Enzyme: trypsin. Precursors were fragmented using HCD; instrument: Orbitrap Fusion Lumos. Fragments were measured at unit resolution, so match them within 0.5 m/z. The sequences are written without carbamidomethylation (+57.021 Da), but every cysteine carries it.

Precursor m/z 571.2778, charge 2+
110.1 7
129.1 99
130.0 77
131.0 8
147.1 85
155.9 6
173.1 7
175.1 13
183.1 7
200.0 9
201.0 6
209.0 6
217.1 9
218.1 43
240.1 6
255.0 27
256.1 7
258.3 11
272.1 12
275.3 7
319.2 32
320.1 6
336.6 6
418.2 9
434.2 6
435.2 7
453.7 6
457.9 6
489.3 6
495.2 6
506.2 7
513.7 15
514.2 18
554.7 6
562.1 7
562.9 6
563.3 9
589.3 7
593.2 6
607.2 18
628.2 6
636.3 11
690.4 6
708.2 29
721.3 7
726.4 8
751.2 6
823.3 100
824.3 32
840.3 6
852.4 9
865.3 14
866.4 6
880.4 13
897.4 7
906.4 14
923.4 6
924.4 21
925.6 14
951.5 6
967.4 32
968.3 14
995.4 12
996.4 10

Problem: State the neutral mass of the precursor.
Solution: 1140.541 Da, i.e. (m/z − 1.00728) × 2.

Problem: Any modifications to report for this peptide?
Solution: None.

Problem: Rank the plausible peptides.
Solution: DRYATTDTAK (0.99)

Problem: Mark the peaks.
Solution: 147.1 -> y1; 218.1 -> y2; 319.2 -> y3; 434.2 -> y4; 636.3 -> y6; 514.2 -> y9^2+; 272.1 -> b2; 435.2 -> b3; 506.2 -> b4; 607.2 -> b5; 708.2 -> b6; 823.3 -> b7; 924.4 -> b8; 995.4 -> b9; 129.1 -> y1-H2O; 200.0 -> y2-H2O; 852.4 -> y8-H2O; 255.0 -> b2-NH3; 418.2 -> b3-NH3; 589.3 -> b5-H2O; 906.4 -> b8-H2O; 824.3 -> b7 isotope